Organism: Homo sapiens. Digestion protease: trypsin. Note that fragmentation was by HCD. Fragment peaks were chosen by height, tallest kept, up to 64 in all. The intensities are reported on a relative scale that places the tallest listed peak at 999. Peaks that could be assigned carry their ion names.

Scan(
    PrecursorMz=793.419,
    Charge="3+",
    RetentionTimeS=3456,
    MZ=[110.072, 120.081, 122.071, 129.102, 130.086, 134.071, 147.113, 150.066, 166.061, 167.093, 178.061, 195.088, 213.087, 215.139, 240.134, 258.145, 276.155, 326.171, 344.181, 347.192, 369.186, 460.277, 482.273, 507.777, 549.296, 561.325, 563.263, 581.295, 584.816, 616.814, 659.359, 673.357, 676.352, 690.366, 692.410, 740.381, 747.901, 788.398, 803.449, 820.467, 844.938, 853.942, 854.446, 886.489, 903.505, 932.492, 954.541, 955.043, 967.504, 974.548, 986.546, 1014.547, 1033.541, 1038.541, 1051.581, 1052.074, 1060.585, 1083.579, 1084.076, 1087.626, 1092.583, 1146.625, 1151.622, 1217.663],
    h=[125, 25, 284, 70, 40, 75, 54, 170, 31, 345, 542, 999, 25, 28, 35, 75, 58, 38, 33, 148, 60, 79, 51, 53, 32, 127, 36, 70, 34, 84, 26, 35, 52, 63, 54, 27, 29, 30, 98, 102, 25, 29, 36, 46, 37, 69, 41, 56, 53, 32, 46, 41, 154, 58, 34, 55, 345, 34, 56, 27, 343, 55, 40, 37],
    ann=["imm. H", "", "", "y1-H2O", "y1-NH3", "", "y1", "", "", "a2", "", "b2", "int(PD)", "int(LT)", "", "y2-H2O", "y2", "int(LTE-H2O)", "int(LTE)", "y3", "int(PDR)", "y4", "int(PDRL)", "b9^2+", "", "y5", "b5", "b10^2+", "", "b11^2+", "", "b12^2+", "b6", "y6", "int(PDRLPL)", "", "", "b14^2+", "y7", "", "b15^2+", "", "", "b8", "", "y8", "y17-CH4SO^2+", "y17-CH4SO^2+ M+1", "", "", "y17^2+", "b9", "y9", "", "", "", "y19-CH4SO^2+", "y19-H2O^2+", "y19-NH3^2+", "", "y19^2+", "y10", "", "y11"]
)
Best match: GHPDRLPLQM(+15.99)ALTELETLAEK [very strong, 99%]
Molecular formula: C103H172N28O34S | Protein: Rho guanine nucleotide exchange factor 10 (ARHGEF10, O15013) | Position in protein: 584-604 | Species: Homo sapiens | Order taken from the database: G1-H2, P3-D4, P7-L8